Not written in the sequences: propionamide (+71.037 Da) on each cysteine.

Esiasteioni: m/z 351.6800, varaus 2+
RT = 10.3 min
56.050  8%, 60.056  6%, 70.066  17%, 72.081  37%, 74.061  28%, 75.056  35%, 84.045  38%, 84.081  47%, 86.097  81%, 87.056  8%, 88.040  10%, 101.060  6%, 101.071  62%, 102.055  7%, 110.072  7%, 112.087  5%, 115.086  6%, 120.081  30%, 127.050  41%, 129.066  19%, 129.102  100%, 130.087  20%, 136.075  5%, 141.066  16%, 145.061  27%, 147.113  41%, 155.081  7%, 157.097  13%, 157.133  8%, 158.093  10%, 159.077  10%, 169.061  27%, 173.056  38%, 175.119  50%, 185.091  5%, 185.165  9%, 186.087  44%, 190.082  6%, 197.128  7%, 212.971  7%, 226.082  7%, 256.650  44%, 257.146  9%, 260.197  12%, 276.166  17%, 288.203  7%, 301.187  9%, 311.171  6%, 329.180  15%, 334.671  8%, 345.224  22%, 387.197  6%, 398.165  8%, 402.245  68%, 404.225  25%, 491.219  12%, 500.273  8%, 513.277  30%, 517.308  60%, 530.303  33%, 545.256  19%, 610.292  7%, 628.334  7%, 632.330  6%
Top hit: GDQGGLR [very strong, 99%]
PTMs: none; Formula: C27H47N11O11; Calculated mass: 701.3457 Da; Precursor error: -0.3 ppm; Share of listed intensity explained: 35%; Neutral mass: 701.345 Da
Labelled peaks:
| m/z | ion |
|---|---|
| 84.045 | immonium Q-17 |
| 86.097 | immonium L/I |
| 88.040 | immonium D |
| 101.071 | immonium Q |
| 112.087 | immonium R-17 |
| 145.061 | a2 |
| 158.093 | y1-17 |
| 173.056 | b2 |
| 175.119 | y1 |
| 257.146 | y5-17^2 |
| 288.203 | y2 |
| 345.224 | y3 |
| 402.245 | y4 |
| 513.277 | y5-17 |
| 530.303 | y5 |

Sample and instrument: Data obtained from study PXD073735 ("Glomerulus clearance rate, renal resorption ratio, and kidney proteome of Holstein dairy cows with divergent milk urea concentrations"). The sample was obtained from Bos taurus. Recorded for this sample: strain: German Holstein; material: kidney cortex and medulla; medium: total mixed ration, 15% crude protein. The sample was digested using trypsin. Mass spectrometer: Q Exactive HF.